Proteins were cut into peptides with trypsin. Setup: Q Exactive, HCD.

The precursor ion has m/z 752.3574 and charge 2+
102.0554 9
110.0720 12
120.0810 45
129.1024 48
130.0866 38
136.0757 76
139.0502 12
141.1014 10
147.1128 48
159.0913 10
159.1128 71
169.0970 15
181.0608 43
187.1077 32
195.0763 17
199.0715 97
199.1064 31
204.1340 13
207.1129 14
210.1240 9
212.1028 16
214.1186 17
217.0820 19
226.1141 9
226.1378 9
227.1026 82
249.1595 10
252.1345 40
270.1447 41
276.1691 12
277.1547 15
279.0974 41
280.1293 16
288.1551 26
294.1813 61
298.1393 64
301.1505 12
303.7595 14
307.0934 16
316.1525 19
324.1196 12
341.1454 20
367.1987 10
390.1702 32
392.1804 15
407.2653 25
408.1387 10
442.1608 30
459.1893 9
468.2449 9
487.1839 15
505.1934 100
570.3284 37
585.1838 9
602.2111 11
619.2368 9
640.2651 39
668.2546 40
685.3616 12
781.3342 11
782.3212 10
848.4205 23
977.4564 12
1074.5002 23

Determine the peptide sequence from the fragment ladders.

The precursor at m/z 752.3574, charge 2+, has a neutral mass of 1502.700 Da.

Stepping through the y ions from the C-terminus, beginning from water plus a proton (19.018):
y1 147.1128: +128.0950 = K
y2 294.1813: +147.0685 = F
y3 407.2653: +113.0840 = L/I
y4 570.3284: +163.0631 = Y
y5 685.3616: +115.0332 = D
y6 848.4205: +163.0589 = Y
y7 977.4564: +129.0359 = E
Spacing between the final y ion and MH+: 526.25 = a stretch that the mass alone does not identify

The b ladder begins at 1.007 (a proton) and is read from the N-terminus:
b2 217.0820: +216.0747 = a gap consistent with D + T, or E + S
b3 316.1525: +99.0705 = V

b 316.1525 plus y 977.4564 differs from the neutral mass plus two protons by 211.11 = a gap consistent with N + P

Partial sequence: [216.0747 Da]V[211.11 Da]EYDYLFK. I and L are not distinguished.

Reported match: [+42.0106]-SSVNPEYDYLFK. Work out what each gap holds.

Gap 216.0747 -> [+42.0106]-SS (216.075)
Gap 211.11 -> NP (211.096)
Its calculated mass is 1502.693 Da, and the precursor gives 1502.700.

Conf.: almost certain, 99%
Peak labels: y1 = 147.1128 | y2 = 294.1813 | y3 = 407.2653 | y4 = 570.3284 | y5 = 685.3616 | y6 = 848.4205 | y7 = 977.4564 | b2 = 217.0820 | b3 = 316.1525 | y1-H2O = 129.1024 | y1-NH3 = 130.0866 | y2-H2O = 276.1691 | y2-NH3 = 277.1547 | b2-H2O = 199.0715 | b3-H2O = 298.1393 | a1 = 102.0554 | a3 = 288.1551 | int(SVN) = 301.1505 | int(NPE) = 341.1454 | int(DYL) = 392.1804 | int(EYD) = 408.1387 | int(YDY) = 442.1608 | int(PEYD) = 505.1934 | int(PEYDY) = 668.2546 | immonium F = 120.0810 | immonium Y = 136.0757